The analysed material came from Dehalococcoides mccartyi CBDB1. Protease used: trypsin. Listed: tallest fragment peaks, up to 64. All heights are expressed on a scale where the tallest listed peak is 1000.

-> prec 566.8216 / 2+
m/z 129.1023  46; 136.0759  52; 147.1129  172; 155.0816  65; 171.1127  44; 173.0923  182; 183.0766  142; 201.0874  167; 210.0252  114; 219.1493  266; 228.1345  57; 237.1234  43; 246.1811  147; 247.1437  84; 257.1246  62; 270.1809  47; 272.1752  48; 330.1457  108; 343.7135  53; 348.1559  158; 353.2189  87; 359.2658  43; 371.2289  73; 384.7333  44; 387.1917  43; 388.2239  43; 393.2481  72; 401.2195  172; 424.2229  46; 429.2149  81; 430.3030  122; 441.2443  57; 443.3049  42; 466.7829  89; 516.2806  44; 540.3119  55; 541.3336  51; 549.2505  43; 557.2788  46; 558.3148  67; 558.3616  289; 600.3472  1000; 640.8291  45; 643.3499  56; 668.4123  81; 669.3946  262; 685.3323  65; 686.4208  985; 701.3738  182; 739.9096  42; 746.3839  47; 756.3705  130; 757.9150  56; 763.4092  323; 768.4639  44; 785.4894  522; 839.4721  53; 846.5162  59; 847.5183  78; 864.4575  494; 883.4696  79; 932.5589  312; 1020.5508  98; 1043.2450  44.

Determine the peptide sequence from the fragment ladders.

Precursor neutral mass is 1131.629 Da (m/z 566.8216, charge state 2+).

y series, read from the C-terminus, starting from water plus a proton (19.018):
y1 147.1129: +128.0951 = K
y2 246.1811: +99.0682 = V
y3 359.2658: +113.0847 = L/I
y4 430.3030: +71.0372 = A
y5 558.3616: +128.0586 = Q
y6 686.4208: +128.0592 = Q
y7 785.4894: +99.0686 = V
y8 932.5589: +147.0695 = F
Last y ion to whole peptide (MH+): 200.08 = tentatively A + E, order unknown

b ions: N-terminus first, starting mass one proton (1.007):
b2 201.0874: +200.0801 = tentatively A + E, order unknown
b3 348.1559: +147.0685 = F

From these steps alone: [gap 200.0801]FVQQALVK. L = Leu or Ile.

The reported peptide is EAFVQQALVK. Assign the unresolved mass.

200.0801 = EA (calculated 200.080)
The peptide's calculated mass is 1131.629 Da.

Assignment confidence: almost certain
Peak identities: 686.42 [y6], 785.49 [y7], 932.56 [y8], 558.36 [y5], 219.15 [FV-28 internal], 669.39 [y6-17], 173.09 [a2], 147.11 [y1], 201.09 [b2], 348.16 [b3], 246.18 [y2], 183.08 [b2-18], 756.37 [b7-18], 430.30 [y4], 330.15 [b3-18], 466.78 [y8^2], 247.14 [FV internal], 429.21 [b4-18], 393.25 [y7^2], 558.31 [parent-17^2], 685.33 [b6-18], 257.12 [QQ internal], 441.24 [QQAL internal], 228.13 [VQ internal], 343.71 [y6^2], 541.33 [y5-17], 129.10 [y1-18], 384.73 [y7-17^2], 768.46 [y7-17], 359.27 [y3]
Further peaks fit a co-eluting peptide: LGVTYPTINR, 2+, precursor 567.32. Ions: 171.11 [b2], 270.18 [b3], 371.23 [b4], 600.35 [y5], 763.41 [y6], 864.46 [y7], 1020.55 [y9]